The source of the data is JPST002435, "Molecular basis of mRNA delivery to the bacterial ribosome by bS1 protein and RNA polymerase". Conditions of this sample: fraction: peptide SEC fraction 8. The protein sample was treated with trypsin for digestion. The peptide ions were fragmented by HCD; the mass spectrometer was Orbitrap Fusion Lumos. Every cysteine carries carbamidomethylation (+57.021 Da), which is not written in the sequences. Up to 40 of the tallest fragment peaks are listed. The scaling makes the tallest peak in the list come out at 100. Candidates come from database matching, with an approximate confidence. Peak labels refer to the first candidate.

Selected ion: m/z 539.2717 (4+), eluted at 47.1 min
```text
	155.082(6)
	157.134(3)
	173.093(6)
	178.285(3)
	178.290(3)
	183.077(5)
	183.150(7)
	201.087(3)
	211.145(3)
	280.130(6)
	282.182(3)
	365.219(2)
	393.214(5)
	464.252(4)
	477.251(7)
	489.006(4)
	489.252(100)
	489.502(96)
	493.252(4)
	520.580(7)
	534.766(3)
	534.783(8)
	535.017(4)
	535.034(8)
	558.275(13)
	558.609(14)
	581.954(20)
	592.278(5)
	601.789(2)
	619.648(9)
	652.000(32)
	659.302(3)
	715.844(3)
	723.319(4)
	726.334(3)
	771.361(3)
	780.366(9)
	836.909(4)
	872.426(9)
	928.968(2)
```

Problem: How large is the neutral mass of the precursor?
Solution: 2153.058 Da, which is the difference m/z − 1.00728 multiplied by 4.

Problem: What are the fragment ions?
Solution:
173.09: a2
183.08: b2-H2O
201.09: b2
280.13: b3-H2O
282.18: int APL
393.21: b4-H2O
464.25: b5-H2O
477.25: y4
489.25: y17 4+
489.50: y17 4+ isotope
520.58: y13 3+
534.77: precursor-H2O 4+
535.02: precursor-NH3 4+
558.28: y14 3+
558.61: y14 3+ isotope
581.95: y15 3+
592.28: y5
601.79: y10 2+
619.65: y16 3+
652.00: y17 3+
659.30: y11 2+
715.84: y12 2+
723.32: y6
771.36: y13-H2O 2+
780.37: y13 2+
836.91: y14 2+
872.43: y15 2+
928.97: y16 2+

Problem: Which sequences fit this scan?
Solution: EAPLAIELDHDKVMN(+0.98)MQAK [0.98]